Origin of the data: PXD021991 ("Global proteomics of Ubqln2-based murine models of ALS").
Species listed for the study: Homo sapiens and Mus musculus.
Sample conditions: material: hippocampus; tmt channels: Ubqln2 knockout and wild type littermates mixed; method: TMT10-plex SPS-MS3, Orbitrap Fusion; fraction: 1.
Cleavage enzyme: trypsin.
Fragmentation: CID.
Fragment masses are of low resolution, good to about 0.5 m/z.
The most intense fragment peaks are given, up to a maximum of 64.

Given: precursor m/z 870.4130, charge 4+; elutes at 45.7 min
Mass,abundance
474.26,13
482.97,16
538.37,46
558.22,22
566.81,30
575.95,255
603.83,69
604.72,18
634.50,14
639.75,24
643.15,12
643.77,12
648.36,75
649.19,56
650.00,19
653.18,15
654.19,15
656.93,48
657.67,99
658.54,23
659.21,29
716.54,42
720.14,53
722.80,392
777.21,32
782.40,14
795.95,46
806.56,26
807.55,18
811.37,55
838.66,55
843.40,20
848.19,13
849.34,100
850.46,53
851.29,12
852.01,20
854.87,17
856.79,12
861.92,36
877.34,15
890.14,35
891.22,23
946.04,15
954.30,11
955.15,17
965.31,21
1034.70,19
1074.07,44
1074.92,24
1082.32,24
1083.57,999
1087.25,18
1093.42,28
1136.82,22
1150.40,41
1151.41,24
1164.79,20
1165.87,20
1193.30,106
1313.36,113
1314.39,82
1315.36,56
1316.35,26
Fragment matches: 575.95 [b9²⁺], 603.83 [y6²⁺], 657.67 [b10²⁺], 720.14 [b4], 722.80 [y15³⁺], 849.34 [y5], 965.31 [b7], 1093.42 [b8], 1150.40 [b9], 1151.41 [b9 isotope], 1193.30 [y17²⁺], 1313.36 [b10], 1314.39 [b10 isotope]
Interpretation: (+229.16)-MC(+57.02)QASGTQGYPC(+57.02)EGTGEEVK(+229.16)PC(+57.02)SEK(+229.16) selected as M+1, toss-up
Precursor neutral mass: 3477.623 Da (M+1 peak)